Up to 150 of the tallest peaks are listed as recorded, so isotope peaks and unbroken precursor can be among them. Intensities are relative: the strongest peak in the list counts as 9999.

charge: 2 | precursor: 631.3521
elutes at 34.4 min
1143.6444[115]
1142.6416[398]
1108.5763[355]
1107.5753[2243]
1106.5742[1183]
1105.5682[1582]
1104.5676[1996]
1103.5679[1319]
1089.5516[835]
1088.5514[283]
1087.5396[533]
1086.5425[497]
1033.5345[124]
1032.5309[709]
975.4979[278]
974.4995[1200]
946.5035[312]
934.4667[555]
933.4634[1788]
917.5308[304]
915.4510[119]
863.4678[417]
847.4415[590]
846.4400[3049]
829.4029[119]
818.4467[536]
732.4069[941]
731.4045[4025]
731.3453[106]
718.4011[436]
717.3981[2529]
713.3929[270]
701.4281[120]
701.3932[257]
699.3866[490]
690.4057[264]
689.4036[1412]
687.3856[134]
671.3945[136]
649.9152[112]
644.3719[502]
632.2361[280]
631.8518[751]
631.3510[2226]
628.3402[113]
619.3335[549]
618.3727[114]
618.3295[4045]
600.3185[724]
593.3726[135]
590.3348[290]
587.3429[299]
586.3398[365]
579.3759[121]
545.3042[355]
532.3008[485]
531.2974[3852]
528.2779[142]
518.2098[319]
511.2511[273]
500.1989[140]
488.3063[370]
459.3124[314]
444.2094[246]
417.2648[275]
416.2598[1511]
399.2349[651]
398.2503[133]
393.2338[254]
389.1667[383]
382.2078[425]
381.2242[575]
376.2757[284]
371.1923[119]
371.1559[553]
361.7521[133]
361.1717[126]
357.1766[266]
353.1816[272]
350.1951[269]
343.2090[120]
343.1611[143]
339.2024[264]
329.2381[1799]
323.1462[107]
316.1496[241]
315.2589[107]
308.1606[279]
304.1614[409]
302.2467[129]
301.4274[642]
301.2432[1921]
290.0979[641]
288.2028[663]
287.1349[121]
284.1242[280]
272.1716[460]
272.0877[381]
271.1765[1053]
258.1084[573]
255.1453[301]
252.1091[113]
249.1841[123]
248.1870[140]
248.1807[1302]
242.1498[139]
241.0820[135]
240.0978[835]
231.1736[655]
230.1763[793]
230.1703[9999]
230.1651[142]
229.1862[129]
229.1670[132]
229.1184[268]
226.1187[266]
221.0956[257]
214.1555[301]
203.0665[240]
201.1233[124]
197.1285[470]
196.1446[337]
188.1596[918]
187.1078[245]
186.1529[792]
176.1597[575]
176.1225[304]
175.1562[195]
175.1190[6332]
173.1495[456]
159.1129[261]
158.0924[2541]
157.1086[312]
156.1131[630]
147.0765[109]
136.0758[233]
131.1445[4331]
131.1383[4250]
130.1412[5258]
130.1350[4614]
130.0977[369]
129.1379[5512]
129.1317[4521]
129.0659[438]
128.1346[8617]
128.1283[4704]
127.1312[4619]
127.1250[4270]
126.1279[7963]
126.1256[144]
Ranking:
1. [TMT6plex]-VSDSVEQLR: 0.99
Modifications: a TMT 6/10/11-plex tag on the N-terminus
Formula: C50[13C]4H93N14[15N]O19
Calculated mass: 1260.6877 Da
Precursor mass error: +1.6 ppm
Cleavages seen: 7 of 8
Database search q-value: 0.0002
Protein: Mitochondrial import receptor subunit TOM34 (Tomm34, Q9CYG7)
Species: Mus musculus
Measured neutral mass: 1260.690 Da
Marked peaks: 175.1190 = y1 +R, 288.2028 = y2 +L, 416.2598 = y3 +Q, 545.3042 = y4 +E, 644.3719 = y5 +V, 731.4045 = y6 +S, 933.4634 = y8 +SD, 329.2381 = b1 +[TMT6plex]-V, 531.2974 = b3 +SD, 618.3295 = b4 +S, 717.3981 = b5 +V, 846.4400 = b6 +E, 974.4995 = b7 +Q, 157.1086 = y1-H2O, 158.0924 = y1-NH3, 271.1765 = y2-NH3, 398.2503 = y3-H2O, 399.2349 = y3-NH3, 528.2779 = y4-NH3, 713.3929 = y6-H2O, 829.4029 = y7-NH3, 915.4510 = y8-H2O, 600.3185 = b4-H2O, 699.3866 = b5-H2O, 301.2432 = a1, 590.3348 = a4, 689.4036 = a5, 818.4467 = a6, 946.5035 = a7, 631.3510 = precursor++, 159.1129 = int(SV-CO), 187.1078 = int(SV), 201.1233 = int(VE-CO), 203.0665 = int(SD), 214.1555 = int(QL-CO), 229.1184 = int(VE), 240.0978 = int(EQ-H2O), 242.1498 = int(QL), 258.1084 = int(EQ), 272.0877 = int(SDS-H2O), 290.0979 = int(SDS), 316.1496 = int(SVE), 353.1816 = int(EQL-H2O), 357.1766 = int(VEQ), 371.1923 = int(EQL), 389.1667 = int(SDSV), 444.2094 = int(SVEQ), 230.1703 = intact tag, 126.1256 = reporter ion, 126.1279 = reporter ion, 127.1250 = reporter ion, 127.1312 = reporter ion, 128.1283 = reporter ion, 128.1346 = reporter ion, 129.1317 = reporter ion, 129.1379 = reporter ion, 130.1350 = reporter ion, 130.1412 = reporter ion, 131.1383 = reporter ion, 131.1445 = reporter ion, 176.1225 = y1 isotope, 231.1736 = intact tag isotope, 302.2467 = a1 isotope, 417.2648 = y3 isotope, 532.3008 = b3 isotope, 619.3335 = b4 isotope, 631.8518 = precursor++ isotope, 690.4057 = a5 isotope, 718.4011 = b5 isotope, 732.4069 = y6 isotope, 847.4415 = b6 isotope, 934.4667 = y8 isotope, 975.4979 = b7 isotope

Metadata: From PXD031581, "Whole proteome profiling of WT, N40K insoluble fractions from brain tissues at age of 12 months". The sample under study is from Mus musculus. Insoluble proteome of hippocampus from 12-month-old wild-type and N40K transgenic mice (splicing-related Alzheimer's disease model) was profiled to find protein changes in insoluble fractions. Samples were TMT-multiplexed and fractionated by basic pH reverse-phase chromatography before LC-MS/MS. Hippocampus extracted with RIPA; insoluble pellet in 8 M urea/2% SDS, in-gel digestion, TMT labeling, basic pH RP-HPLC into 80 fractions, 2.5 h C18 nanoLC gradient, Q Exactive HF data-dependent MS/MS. Experimental condition: run type: fraction series; material: hippocampus; time: 12 months of age; extract: RIPA-insoluble fraction (8 M urea, 2% SDS); tmt mix: wild type and N40K transgenic; fraction: 28. Digest: trypsin. Fragmentation was carried out by HCD, with Q Exactive HF as the instrument.